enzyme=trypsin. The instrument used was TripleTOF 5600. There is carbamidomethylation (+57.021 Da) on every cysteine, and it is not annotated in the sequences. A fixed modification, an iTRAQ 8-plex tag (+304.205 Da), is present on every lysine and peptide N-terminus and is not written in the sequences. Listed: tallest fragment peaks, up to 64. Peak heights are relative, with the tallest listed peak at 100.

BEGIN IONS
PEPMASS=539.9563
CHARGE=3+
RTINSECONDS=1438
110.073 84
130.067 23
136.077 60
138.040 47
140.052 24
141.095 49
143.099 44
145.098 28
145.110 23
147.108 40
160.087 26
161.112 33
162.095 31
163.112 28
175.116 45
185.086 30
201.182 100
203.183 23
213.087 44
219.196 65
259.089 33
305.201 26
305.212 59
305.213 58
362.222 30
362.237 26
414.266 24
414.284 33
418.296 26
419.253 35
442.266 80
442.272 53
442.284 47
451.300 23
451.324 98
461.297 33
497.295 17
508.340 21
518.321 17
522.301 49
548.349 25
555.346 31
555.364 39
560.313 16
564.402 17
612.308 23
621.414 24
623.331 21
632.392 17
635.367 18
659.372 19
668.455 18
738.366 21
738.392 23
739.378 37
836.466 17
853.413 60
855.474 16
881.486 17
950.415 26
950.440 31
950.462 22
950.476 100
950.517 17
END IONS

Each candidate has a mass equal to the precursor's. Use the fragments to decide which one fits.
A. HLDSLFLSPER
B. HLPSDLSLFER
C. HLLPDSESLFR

Candidate C. How many b and y ions match? 3 for A, 3 for B and 7 for C.

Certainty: very high, 99%
Ions assigned: 175.116 y1; 522.301 y4; 738.366 y6; 853.413 y7; 950.462 y8; 442.272 b1; 555.364 b2; 414.284 a1; 110.073 immonium H; 305.213 tag ion